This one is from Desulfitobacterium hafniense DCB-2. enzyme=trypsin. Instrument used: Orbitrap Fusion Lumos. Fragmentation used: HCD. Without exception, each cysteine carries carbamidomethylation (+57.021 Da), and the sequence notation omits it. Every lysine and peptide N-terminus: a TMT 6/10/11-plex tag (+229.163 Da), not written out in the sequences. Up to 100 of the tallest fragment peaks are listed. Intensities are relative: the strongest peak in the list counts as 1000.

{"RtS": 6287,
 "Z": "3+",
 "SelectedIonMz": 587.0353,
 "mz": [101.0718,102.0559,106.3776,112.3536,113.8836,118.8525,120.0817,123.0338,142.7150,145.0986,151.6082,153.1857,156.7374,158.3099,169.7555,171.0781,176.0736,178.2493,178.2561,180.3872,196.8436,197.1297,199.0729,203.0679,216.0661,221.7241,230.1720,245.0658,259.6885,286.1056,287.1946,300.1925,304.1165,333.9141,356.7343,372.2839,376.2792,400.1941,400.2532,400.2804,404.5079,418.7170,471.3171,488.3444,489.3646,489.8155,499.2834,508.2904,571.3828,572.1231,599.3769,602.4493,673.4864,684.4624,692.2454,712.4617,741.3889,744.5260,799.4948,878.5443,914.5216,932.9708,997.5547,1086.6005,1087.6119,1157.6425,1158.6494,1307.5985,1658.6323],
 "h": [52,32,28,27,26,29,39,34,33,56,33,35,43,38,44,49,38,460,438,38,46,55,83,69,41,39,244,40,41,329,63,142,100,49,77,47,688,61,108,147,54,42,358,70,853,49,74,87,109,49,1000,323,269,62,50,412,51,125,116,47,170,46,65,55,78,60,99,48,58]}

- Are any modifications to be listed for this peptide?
  No, none.

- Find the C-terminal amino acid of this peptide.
  Lysine, written K.

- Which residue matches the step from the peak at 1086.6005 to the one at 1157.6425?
  The gap equals 71.0420 and corresponds to alanine (A), which has a residue mass of 71.0371.

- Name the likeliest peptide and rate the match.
  * GLAQISDTAALLK: 99%

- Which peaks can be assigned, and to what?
  101.0718,Q immonium
203.0679,int SD
230.1720,tag ion
286.1056,int SDT-18
287.1946,b1
304.1165,int SDT
372.2839,a2
376.2792,y1
400.2804,b2
471.3171,b3
489.3646,y2
571.3828,a4
599.3769,b4
602.4493,y3
673.4864,y4
684.4624,a5
712.4617,b5
744.5260,y5
799.4948,b6
914.5216,b7
997.5547,b8-18
1086.6005,b9
1157.6425,b10

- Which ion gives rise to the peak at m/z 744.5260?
  The peak at m/z 744.5260 is assigned to y5, which represents the last 5 residues (AALLK), charge 1+.

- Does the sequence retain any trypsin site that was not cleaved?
  Missed cleavages: none.

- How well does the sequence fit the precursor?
  The mass error is +10.4 ppm, as the calculated m/z is 587.0292.

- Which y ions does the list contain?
  y1, y2, y3, y4 and y5.